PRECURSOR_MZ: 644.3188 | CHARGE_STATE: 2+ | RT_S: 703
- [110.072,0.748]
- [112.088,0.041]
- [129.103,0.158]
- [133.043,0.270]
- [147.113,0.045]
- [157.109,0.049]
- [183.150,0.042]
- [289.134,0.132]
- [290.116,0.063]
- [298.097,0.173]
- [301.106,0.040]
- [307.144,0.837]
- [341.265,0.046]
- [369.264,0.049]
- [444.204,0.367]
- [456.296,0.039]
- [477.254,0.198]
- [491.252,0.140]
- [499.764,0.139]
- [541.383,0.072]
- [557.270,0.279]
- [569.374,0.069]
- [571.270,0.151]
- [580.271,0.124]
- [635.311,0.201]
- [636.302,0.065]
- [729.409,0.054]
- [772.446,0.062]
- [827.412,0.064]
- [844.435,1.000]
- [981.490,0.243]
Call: RLVSVC[Propionamide]DHC[Carbamidomethyl]K
Assignment confidence: 70%
Precursor neutral mass: 1286.623 Da
Identified fragments: y1 at 147.113, y2 at 307.144, y3 at 444.204, b3 at 369.264, b4 at 456.296, b6 at 729.409, b7 at 844.435, b8 at 981.490, b8(2+) at 491.252, b9(2+) at 571.270, y1-H2O at 129.103, y2-H2O at 289.134, y2-NH3 at 290.116, y9-H2O(2+) at 557.270, b7-NH3 at 827.412, a3 at 341.265, parent-H2O(2+) at 635.311, internal HC[Carbamidomethyl] at 298.097, immonium H at 110.072, immonium R-NH3 at 112.088, immonium C(cam) at 133.043

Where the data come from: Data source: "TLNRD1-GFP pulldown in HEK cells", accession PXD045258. The specimen is from Homo sapiens. Sample details: strain: HEK293T; material: cell lysate; genotype: transient expression of GFP-TLNRD1; treatment: GFP-TLNRD1 bait; medium: DMEM with 10% fetal bovine serum; extract: GFP-Trap pulldown. Protein cleavage by trypsin. Note that the data were acquired on Orbitrap Fusion Lumos with HCD fragmentation.